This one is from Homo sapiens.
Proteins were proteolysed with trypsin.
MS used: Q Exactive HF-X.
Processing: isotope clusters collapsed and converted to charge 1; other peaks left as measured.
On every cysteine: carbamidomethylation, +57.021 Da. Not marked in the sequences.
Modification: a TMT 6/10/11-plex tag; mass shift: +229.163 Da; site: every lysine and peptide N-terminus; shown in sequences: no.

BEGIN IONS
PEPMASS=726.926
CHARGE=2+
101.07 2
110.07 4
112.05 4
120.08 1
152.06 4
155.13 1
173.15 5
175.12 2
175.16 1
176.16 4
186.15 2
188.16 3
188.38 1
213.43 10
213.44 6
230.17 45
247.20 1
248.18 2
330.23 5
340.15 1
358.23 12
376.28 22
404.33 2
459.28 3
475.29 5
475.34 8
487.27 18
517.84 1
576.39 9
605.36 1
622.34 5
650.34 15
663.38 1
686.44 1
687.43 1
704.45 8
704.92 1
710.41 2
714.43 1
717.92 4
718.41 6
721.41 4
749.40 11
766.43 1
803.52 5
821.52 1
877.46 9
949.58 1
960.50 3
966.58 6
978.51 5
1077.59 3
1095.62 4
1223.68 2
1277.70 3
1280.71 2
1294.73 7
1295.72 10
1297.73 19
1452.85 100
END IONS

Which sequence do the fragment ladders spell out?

The precursor appears at m/z 726.926 with charge 2+; its neutral mass is 1451.837 Da.

Series: y; read from: C-terminus; start: water plus a proton (19.018):
y1 376.28: +357.26 = K(+229.16)
y2 475.34: +99.06 = V
y3 576.39: +101.05 = T
y4 704.45: +128.06 = Q
y5 803.52: +99.07 = V
y6 966.58: +163.06 = Y
y7 1095.62: +129.04 = E
From: last y ion; to: whole peptide (MH+); difference: 357.22 = Q with the terminal +229.16

The b ions, taken from the N-terminus, build up from a proton (1.007):
b1 358.23: +357.22 = Q with the terminal +229.16
b2 487.27: +129.04 = E
b3 650.34: +163.07 = Y
b4 749.40: +99.06 = V
b5 877.46: +128.06 = Q
b6 978.51: +101.05 = T
Taking water and the last b ion from MH+ leaves 456.32 = maybe K(+229.16) + V; order not shown

QEYVQTVK matches; calculated mass 1451.839 Da.

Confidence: 0.99
Fragment matches: 101.07 is immonium Q, 230.17 is tag ion, 330.23 is a1, 358.23 is b1, 376.28 is y1, 459.28 is a2, 475.34 is y2, 487.27 is b2, 576.39 is y3, 622.34 is a3, 650.34 is b3, 686.44 is y4-H2O, 687.43 is y4-NH3, 704.45 is y4, 717.92 is prec-H2O++, 718.41 is prec-NH3++, 721.41 is a4, 749.40 is b4, 803.52 is y5, 877.46 is b5, 960.50 is b6-H2O, 966.58 is y6, 978.51 is b6, 1095.62 is y7, 1452.85 is prec